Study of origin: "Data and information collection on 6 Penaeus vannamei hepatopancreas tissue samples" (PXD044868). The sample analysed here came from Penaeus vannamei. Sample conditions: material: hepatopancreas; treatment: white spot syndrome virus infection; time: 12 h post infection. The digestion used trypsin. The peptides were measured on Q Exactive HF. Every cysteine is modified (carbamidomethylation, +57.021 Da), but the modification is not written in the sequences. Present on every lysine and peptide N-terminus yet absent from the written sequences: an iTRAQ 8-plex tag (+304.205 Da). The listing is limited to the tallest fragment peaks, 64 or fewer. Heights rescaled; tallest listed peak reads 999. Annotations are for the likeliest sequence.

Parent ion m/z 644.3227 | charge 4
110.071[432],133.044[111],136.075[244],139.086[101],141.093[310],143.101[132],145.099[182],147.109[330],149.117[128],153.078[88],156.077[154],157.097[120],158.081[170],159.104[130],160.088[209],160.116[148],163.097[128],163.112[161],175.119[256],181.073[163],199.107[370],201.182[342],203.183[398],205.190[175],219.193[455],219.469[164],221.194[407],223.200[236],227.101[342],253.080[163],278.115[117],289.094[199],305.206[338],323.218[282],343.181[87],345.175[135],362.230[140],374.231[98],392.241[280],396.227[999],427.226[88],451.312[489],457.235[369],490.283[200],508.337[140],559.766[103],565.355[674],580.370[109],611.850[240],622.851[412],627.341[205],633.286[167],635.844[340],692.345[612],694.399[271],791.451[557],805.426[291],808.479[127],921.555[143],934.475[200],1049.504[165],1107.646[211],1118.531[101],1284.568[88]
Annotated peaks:
| m/z | ion |
|---|---|
| 451.31 | y1 |
| 508.34 | y2 |
| 565.36 | y3 |
| 694.40 | y4 |
| 791.45 | y5 |
| 396.23 | y5(2+) |
| 362.23 | b1 |
| 490.28 | b2 |
| 692.35 | b4 |
| 805.43 | b5 |
| 934.48 | b6 |
| 1049.50 | b7 |
| 1118.53 | b8-18 |
| 289.09 | int CAG |
Best candidate: GQSDIEDSM(ox)ICAGVPEGGK
Match confidence: 0.99
Mods: oxidation on M9 | Elemental formula: C92[13C]14H176N28[15N]2O39S2 | Share of listed intensity explained: 32% | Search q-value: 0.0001 | Measured neutral mass: 2573.262 Da | Cleavage: one end was not made by the enzyme